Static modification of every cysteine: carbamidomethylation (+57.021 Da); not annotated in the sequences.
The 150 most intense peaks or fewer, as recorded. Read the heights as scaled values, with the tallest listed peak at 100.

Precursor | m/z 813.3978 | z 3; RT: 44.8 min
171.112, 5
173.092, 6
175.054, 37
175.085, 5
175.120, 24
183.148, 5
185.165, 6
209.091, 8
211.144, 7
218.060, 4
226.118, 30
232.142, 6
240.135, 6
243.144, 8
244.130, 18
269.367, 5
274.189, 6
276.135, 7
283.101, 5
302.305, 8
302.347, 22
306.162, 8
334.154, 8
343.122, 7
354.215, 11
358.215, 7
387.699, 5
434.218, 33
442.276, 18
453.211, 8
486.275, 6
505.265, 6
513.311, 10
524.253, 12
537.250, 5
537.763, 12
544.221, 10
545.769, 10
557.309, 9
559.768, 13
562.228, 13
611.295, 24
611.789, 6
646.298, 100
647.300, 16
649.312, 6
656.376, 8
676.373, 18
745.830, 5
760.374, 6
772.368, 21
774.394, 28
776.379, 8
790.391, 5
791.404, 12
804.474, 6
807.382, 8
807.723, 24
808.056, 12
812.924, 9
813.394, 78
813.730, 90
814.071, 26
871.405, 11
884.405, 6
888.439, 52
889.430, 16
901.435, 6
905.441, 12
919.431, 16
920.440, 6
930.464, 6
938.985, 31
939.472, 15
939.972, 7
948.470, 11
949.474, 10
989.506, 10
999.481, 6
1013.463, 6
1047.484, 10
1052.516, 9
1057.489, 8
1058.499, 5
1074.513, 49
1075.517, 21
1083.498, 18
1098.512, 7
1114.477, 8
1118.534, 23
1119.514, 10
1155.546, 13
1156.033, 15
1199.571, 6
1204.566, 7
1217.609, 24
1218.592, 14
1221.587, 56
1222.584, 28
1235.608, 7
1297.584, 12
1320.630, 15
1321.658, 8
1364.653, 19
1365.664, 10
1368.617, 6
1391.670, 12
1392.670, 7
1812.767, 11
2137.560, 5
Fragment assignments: 175.120 -> y1 +R, 274.189 -> y2 +V, 434.218 -> y3 +C, 646.298 -> y5 +PD, 774.394 -> y6 +K, 387.699 -> y6++, 888.439 -> y7 +N, 1074.513 -> y8 +W, 537.763 -> y8++, 1221.587 -> y9 +F, 611.295 -> y9++, 1320.630 -> y10 +V, 1391.670 -> y11 +A, 760.374 -> y12++ +Q, 938.985 -> y15++ +PLF, 989.506 -> y16++ +T, 1155.546 -> y19++ +DGC, 244.130 -> b2 +KD, 562.228 -> b5 +GCT, 772.368 -> b7 +PL, 919.431 -> b8 +F, 1047.484 -> b9 +Q, 524.253 -> b9++, 1118.534 -> b10 +A, 559.768 -> b10++, 1217.609 -> b11 +V, 1364.653 -> b12 +F, 871.405 -> y7-NH3, 1057.489 -> y8-NH3, 1204.566 -> y9-NH3, 930.464 -> y15-NH3++, 226.118 -> b2-H2O, 544.221 -> b5-H2O, 901.435 -> b8-H2O, 1199.571 -> b11-H2O, 807.382 -> prec-H2O+++, 807.723 -> prec-NH3+++, 813.394 -> prec+++, 171.112 -> int AV, 183.148 -> int PL-CO, 211.144 -> int PL, 218.060 -> int GC, 243.144 -> int NK, 276.135 -> int FQ, 306.162 -> int FW-CO, 334.154 -> int FW, 358.215 -> int PLF, 486.275 -> int PLFQ, 557.309 -> int PLFQA, 656.376 -> int PLFQAV, 647.300 -> y5 13C, 808.056 -> prec-NH3+++ 13C, 813.730 -> prec+++ 13C, 814.071 -> prec+++ 13C2, 920.440 -> b8 13C, 1058.499 -> y8-NH3 13C, 1075.517 -> y8 13C, 1222.584 -> y9 13C, 1365.664 -> b12 13C, 1392.670 -> y11 13C
Top candidate: KDGCTPLFQAVFWNKPDCVR - 99%
Theoretical neutral mass: 2437.1671 Da
Intensity explained: 70%
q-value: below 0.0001
Residues the ladder does not order: G3-C4, P6-L7, P16-D17

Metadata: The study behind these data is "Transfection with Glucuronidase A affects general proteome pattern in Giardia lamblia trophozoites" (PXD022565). Taxon: Giardia duodenalis assemblage B. Recorded for this sample: strain: WBC6; material: trophozoites; genotype: wild type (untransfected); medium: modified TYI-S-33. enzyme=trypsin. MS/MS on Q Exactive HF, fragmentation by HCD.